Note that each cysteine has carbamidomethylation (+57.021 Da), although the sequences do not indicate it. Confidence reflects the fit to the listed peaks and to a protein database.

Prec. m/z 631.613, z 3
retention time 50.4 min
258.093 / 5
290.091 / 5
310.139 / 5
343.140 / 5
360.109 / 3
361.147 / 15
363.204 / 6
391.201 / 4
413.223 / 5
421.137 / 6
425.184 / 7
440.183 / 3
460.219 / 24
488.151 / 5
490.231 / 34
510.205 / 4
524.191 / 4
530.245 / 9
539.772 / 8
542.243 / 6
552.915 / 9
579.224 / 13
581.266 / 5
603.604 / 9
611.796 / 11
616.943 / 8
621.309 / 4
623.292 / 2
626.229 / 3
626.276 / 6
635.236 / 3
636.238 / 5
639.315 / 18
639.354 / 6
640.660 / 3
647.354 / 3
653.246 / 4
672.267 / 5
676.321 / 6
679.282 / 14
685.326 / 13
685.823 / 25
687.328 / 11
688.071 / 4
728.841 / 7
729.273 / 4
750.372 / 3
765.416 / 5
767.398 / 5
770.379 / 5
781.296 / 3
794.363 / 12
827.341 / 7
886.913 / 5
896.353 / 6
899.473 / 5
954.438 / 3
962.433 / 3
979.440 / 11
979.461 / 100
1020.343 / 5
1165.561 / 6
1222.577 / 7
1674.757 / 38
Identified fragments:
* 413.22 = y(3) +THR
* 639.32 = y(5) +PE
* 979.46 = y(8) +PDQ
* 490.23 = y(8)^2
* 539.77 = y(9)^2 +V
* 1165.56 = y(10) +S
* 1222.58 = y(11) +G
* 611.80 = y(11)^2
* 685.33 = y(12)^2 +F
* 728.84 = y(13)^2 +S
* 794.36 = y(14)^2 +M
* 1674.76 = y(15) +S
* 524.19 = b(5)
* 621.31 = y(5)-H2O
* 962.43 = y(8)-NH3
* 676.32 = y(12)-H2O^2
* 653.25 = b(6)-H2O
* 896.35 = b(9)-H2O
Possible sequences:
1. SMSMSFGSVPDQPETHR | very high, 99%
PTMs: none
Elemental formula: C78H121N23O28S2
Intensity explained: 48%
Bonds covered: 10 of 16
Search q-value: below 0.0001

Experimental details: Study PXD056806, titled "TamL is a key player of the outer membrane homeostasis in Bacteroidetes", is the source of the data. The sample comes from Flavobacterium johnsoniae. Sample conditions: medium: CYE medium. Digest: trypsin. Data were collected on timsTOF Pro.